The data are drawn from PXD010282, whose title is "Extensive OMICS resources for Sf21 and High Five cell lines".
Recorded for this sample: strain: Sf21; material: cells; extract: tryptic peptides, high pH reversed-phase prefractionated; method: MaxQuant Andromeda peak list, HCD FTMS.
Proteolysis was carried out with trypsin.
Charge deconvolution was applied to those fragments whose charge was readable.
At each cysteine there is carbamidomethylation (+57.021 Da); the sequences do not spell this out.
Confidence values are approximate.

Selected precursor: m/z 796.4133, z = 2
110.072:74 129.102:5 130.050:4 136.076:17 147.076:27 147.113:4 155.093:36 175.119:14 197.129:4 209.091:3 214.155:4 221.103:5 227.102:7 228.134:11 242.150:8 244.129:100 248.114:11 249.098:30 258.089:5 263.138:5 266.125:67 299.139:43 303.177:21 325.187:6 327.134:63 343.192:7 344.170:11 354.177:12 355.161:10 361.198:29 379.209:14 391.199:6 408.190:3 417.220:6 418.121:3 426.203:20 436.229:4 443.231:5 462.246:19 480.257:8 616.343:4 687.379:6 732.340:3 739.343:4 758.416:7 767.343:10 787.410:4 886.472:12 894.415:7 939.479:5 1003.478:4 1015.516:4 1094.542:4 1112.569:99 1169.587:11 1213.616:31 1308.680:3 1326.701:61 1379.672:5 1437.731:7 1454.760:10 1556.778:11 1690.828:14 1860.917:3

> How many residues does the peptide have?
Residue count: 14.

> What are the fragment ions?
175.119 = y1 +R, 303.177 = y2 +Q, 616.343 = y5 +ALE, 687.379 = y6 +A, 758.416 = y7 +A, 886.472 = y8 +Q, 1015.516 = y9 +E, 1112.569 = y10 +P, 1213.616 = y11 +T, 1326.701 = y12 +L, 1454.760 = y13 +Q, 266.125 = b2 +HQ, 379.209 = b3 +L, 480.257 = b4 +T, 1308.680 = y12-H2O, 1437.731 = y13-NH3, 248.114 = b2-H2O, 249.098 = b2-NH3, 361.198 = b3-H2O, 462.246 = b4-H2O, 787.410 = prec-H2O²⁺, 209.091 = internal PE-H2O, 214.155 = internal QL-CO, 227.102 = internal PE, 242.150 = internal QL, 355.161 = internal PEQ, 110.072 = imm(H)

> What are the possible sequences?
HQLTPEQAAALEQR 0.99

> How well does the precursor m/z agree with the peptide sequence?
m/z calculated: 796.4130. Resulting error: +0.4 ppm.

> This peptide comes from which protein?
Uncharacterized protein LOC118280712 isoform X2 (LOC118280712, A0A9R0DXS0, Spodoptera frugiperda), residues 1573 to 1586 (not unique: other genes encoding it, 1).

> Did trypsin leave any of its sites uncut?
Count: 0.

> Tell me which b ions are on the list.
b2, b3 and b4.